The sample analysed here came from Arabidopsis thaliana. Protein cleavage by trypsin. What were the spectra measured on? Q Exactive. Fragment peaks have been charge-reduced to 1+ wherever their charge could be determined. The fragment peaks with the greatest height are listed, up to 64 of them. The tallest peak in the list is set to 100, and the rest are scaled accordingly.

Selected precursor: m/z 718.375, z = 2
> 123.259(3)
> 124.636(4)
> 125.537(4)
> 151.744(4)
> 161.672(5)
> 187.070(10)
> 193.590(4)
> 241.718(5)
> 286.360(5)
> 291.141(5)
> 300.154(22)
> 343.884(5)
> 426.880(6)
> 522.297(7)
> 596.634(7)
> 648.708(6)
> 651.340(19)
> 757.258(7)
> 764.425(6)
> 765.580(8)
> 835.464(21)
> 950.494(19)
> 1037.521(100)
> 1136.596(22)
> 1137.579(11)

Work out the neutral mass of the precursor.
Applying (m/z − 1.00728) × 2 yields 1434.735 Da.

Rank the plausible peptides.
EGLVSDAIESFIR [high, 99%]

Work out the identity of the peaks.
{"187.070": "b2", "300.154": "b3", "522.297": "y4", "651.340": "y5", "764.425": "y6", "835.464": "y7", "950.494": "y8", "1037.521": "y9", "1136.596": "y10"}

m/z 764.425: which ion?
The signal at m/z 764.425 is annotated y6: the last 6 residues (IESFIR), charge 1+.

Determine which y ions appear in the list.
y4, y5, y6, y7, y8, y9 and y10.